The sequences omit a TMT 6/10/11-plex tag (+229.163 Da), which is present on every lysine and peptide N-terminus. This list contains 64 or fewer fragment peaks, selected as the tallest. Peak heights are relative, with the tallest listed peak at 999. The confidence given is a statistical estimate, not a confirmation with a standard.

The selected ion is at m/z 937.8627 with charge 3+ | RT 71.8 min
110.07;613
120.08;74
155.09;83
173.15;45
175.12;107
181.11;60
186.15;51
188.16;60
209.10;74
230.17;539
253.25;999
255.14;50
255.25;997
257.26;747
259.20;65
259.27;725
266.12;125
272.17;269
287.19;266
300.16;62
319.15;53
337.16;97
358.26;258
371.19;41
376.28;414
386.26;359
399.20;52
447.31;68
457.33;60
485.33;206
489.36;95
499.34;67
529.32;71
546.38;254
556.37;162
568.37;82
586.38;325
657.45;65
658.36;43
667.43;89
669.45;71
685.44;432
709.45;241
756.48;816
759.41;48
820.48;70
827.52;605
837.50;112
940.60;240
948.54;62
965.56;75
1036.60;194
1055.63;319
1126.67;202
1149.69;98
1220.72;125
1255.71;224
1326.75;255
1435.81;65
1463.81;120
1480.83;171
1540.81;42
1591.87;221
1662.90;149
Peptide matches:
- GVVTVAALDAEAHQALAQQYGIK (99%)
Mods: only the fixed ones
Cleavages seen: 22 of 22
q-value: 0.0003
Protein match: protein disulfide-isomerase (KIW84_020884, A0A9D4Y8K6)
Residues the ladder does not order: none
Annotation: b6 at 756.48 | immonium H at 110.07 | b7 at 827.52 | tag ion at 230.17 | b5 at 685.44 | y1 at 376.28 | b2 at 386.26 | b4 at 586.38 | b9 at 1055.63 | b1 at 287.19 | a2 at 358.26 | b12 at 1326.75 | y3 at 546.38 | y4 at 709.45 | b8 at 940.60 | b11 at 1255.71 | b14 at 1591.87 | b3 at 485.33 | b10 at 1126.67 | y7 at 1036.60 | b15 at 1662.90 | internal HQ at 266.12 | y9 at 1220.72 | b13 at 1463.81 | y5 at 837.50 | y8 at 1149.69 | internal AHQ at 337.16 | y2 at 489.36 | b5-H2O at 667.43 | b4-H2O at 568.37 | y6 at 965.56 | internal AH at 209.10 | y5-NH3 at 820.48 | a1 at 259.20 | a5 at 657.45 | a13 at 1435.81 | internal ALD at 300.16 | y6-NH3 at 948.54 | internal AH-CO at 181.11 | a3 at 457.33 | internal AALD at 371.19

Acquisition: The sample was prepared from Lathyrus oleraceus subsp. oleraceus. Sample details: material: seed protein isolate. Proteolysis: trypsin. The experiment used Q Exactive as its mass spectrometer.